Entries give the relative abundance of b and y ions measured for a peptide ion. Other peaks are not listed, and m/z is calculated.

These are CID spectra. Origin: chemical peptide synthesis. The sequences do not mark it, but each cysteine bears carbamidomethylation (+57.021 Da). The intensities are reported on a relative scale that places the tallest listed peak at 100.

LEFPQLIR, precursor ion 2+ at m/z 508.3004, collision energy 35
175.119[4] "y1"
243.134[65] "b2"
288.203[5] "y2"
313.703[6] "y5^2+"
387.237[92] "y6^2+"
390.202[33] "b3"
401.287[3] "y3"
529.346[3] "y4"
615.314[1] "b5"
626.398[85] "y5"
728.398[3] "b6"
773.467[100] "y6"
841.482[6] "b7"
902.509[3] "y7"

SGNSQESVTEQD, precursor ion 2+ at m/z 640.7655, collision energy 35
262.103[19] "y2"
346.136[2] "b4"
391.146[9] "y3"
474.194[16] "b5"
492.194[100] "y4"
591.262[12] "y5"
603.237[28] "b6"
678.294[29] "y6"
690.269[6] "b7"
789.337[94] "b8"
807.337[16] "y7"
890.385[20] "b9"
935.395[3] "y8"
1019.428[23] "b10"
1022.427[3] "y9"
1147.486[2] "b11"

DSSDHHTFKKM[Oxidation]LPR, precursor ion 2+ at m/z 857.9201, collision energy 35
385.256[3] "y3"
468.278[5] "y7^2+"
532.291[5] "y4"
542.184[8] "b5"
587.332[10] "y9^2+"
655.861[100] "y10^2+"
660.386[13] "y5"
679.243[10] "b6"
756.891[3] "y12^2+"
780.291[10] "b7"
788.481[8] "y6"
800.407[87] "y13^2+"
927.359[3] "b8"
935.549[13] "y7"
1036.597[23] "y8"
1055.454[5] "b9"
1173.656[10] "y9"
1183.549[5] "b10"

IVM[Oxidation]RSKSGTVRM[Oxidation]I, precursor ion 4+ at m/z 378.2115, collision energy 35
213.160[3] "b2"
326.180[2] "b9^3+"
346.692[5] "y6^2+"
411.236[3] "b11^3+"
433.229[52] "y11^3+"
435.238[9] "y3"
454.255[5] "y8^2+"
460.248[40] "b12^3+"
466.251[100] "y12^3+"
488.766[5] "b9^2+"
534.307[2] "y4"

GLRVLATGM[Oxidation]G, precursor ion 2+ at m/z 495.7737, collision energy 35
171.113[1] "b2"
223.075[17] "y2"
280.096[41] "y3"
327.214[16] "b3"
356.229[2] "b7^2+"
381.144[62] "y4"
384.740[5] "b8^2+"
410.721[3] "y8^2+"
426.282[19] "b4"
452.181[61] "y5"
458.258[87] "b9^2+"
467.263[9] "y9^2+"
539.366[86] "b5"
565.265[8] "y6"
610.404[100] "b6"
664.333[17] "y7"
711.451[63] "b7"
768.473[22] "b8"
820.435[4] "y8"

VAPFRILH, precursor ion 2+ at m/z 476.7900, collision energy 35
156.077[8] "y1"
171.113[2] "b2"
269.161[2] "y2"
382.245[2] "y3"
391.737[100] "y6^2+"
427.256[9] "y7^2+"
571.335[2] "b5"
684.419[3] "b6"
685.414[2] "y5"
782.467[10] "y6"
797.503[13] "b7"

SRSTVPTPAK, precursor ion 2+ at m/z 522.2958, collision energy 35
218.150[2] "y2"
244.140[3] "b2"
315.203[24] "y3"
413.725[2] "b8^2+"
416.250[2] "y4"
432.220[1] "b4"
449.243[1] "b9^2+"
513.303[100] "y5"
531.289[13] "b5"
628.341[2] "b6"
729.389[32] "b7"
800.451[4] "y8"
897.479[13] "b9"

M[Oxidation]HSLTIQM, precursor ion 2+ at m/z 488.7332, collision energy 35
150.058[16] "y1"
243.112[7] "b4^2+"
278.117[33] "y2"
285.102[1] "b2"
350.178[12] "b6^2+"
372.134[4] "b3"
391.201[17] "y3"
414.208[100] "b7^2+"
586.265[20] "b5"
692.365[1] "y6"
699.349[78] "b6"
827.408[86] "b7"

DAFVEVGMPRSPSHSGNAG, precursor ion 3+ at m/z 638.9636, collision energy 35
187.071[1] "b2"
261.119[1] "y3"
334.140[17] "b3"
405.173[3] "y5"
433.208[11] "b4"
485.228[1] "y10^2+"
533.755[25] "y11^2+"
542.232[2] "y6"
551.771[3] "b10^2+"
562.251[8] "b5"
595.287[7] "b11^2+"
599.275[42] "y12^2+"
627.786[45] "y13^2+"
629.264[15] "y7"
661.319[10] "b6"
677.320[29] "y14^2+"
687.330[1] "b13^2+"
718.341[14] "b7"
726.317[1] "y8"
741.841[100] "y15^2+"
791.376[93] "y16^2+"
813.349[2] "y9"
827.886[2] "b16^2+"
849.381[7] "b8"
864.910[47] "y17^2+"
884.907[1] "b17^2+"
920.426[2] "b18^2+"

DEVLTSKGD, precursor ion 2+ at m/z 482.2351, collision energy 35
191.066[9] "y2"
245.077[70] "b2"
319.161[7] "y3"
344.145[67] "b3"
360.200[6] "y7^2+"
387.206[3] "b7^2+"
406.193[27] "y4"
415.716[4] "b8^2+"
424.722[2] "y8^2+"
457.229[51] "b4"
507.241[82] "y5"
558.277[17] "b5"
620.325[100] "y6"
645.309[4] "b6"
719.393[52] "y7"
773.404[21] "b7"
830.425[8] "b8"

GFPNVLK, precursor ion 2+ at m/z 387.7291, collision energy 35
205.097[33] "b2"
285.684[47] "y5^2+"
570.361[100] "y5"
628.345[2] "b6"

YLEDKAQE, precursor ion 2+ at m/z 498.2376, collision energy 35
148.060[3] "y1"
276.119[1] "y2"
277.155[40] "b2"
406.197[7] "b3"
416.706[3] "y7^2+"
424.711[8] "b7^2+"
475.251[4] "y4"
521.224[2] "b4"
590.278[15] "y5"
719.321[100] "y6"
720.356[31] "b6"
832.405[5] "y7"
848.415[20] "b7"